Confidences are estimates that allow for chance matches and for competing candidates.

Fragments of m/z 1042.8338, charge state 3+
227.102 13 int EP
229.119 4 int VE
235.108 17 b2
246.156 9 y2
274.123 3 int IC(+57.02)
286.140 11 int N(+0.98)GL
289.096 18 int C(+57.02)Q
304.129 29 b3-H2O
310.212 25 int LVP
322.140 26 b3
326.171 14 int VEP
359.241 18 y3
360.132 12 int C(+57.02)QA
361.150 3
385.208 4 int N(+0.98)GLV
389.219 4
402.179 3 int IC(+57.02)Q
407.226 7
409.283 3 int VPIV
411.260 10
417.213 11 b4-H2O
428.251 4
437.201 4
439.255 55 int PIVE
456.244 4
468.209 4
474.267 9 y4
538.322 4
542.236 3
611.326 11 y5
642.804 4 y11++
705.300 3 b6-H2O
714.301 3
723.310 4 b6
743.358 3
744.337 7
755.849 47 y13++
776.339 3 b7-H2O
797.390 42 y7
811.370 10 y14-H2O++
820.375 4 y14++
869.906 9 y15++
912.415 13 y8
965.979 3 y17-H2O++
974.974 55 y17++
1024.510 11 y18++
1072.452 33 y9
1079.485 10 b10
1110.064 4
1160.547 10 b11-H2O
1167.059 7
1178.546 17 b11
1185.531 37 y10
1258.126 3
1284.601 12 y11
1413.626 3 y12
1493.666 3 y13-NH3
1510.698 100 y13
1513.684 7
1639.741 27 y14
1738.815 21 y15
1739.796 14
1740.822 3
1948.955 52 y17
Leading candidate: YASIC(+57.02)QAN(+0.98)GLVPIVEPEVLC(+57.02)DGEHDLAR
Estimated probability: 80%
Could also be: anything else (prob. 20%)

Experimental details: Species: Caenorhabditis elegans. Sample details: material: whole animals, neuronal proteins labelled by TurboID; genotype: pkc-1(nj3) loss of function; pan-neuronal TurboID; time: young adult; extract: streptavidin-enriched proteins, total peptides. The sample was digested using trypsin. The measurements used Q Exactive HF as the mass spectrometer and HCD for fragmentation.